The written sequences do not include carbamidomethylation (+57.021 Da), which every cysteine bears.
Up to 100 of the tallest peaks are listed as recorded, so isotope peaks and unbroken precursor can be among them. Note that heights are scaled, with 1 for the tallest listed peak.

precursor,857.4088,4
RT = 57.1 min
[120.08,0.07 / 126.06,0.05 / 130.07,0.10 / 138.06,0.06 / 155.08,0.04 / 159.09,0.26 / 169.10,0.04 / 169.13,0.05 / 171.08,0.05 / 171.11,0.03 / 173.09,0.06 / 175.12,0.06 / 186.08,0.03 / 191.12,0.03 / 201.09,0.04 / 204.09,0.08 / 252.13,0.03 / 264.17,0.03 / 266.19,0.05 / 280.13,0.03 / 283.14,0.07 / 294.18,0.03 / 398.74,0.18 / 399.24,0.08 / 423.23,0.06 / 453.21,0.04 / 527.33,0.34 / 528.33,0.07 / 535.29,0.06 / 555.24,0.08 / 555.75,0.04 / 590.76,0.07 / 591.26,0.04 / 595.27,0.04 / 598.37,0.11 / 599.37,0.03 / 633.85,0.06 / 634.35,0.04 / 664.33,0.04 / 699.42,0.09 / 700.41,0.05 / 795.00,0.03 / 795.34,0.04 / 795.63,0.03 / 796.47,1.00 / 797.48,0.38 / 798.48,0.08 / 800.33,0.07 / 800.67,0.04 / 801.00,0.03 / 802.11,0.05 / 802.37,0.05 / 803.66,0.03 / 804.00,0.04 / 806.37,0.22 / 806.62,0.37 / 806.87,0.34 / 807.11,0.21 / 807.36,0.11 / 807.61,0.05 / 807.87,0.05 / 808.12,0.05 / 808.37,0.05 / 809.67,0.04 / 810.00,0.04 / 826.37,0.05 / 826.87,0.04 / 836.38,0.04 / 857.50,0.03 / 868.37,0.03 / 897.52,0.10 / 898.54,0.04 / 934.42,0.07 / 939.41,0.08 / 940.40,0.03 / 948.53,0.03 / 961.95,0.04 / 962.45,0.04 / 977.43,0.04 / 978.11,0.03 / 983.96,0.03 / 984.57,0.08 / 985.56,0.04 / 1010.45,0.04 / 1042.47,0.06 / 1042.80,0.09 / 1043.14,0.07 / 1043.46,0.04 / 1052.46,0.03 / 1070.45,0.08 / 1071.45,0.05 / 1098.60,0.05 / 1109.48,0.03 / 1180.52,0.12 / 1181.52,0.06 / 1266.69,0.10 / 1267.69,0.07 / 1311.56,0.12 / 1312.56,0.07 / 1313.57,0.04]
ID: [Acetyl]-EAPPVEGDSEGAMWTAVFDEPANSTPTAPGVVR, probability 0.90
Mods: acetylation on the N-terminus
Calculated monoisotopic mass: 3425.5722 Da
Error: +9.9 ppm
Matched intensity: 42%
Source protein: Serine/threonine-protein phosphatase 6 regulatory subunit 2 (PPP6R2, O75170)
Neutral mass: 3425.606 Da
Peak annotations:
175.12  y1
527.33  y5
264.17  y5++
598.37  y6
699.42  y7
796.47  y8
398.74  y8++
897.52  y9
1098.60  y11
1266.69  y13
633.85  y13++
283.14  internal PAN
294.18  internal PPV
423.23  internal PPVE
595.27  internal PPVEGD
120.08  imm. F
159.09  imm. W
399.24  y8++ isotope
528.33  y5 isotope
599.37  y6 isotope
634.35  y13++ isotope
797.48  y8 isotope
798.48  y8 2nd isotope
1267.69  y13 isotope

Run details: This one is from Homo sapiens. Peptides were produced with trypsin as the protease. Note that fragmentation was by HCD.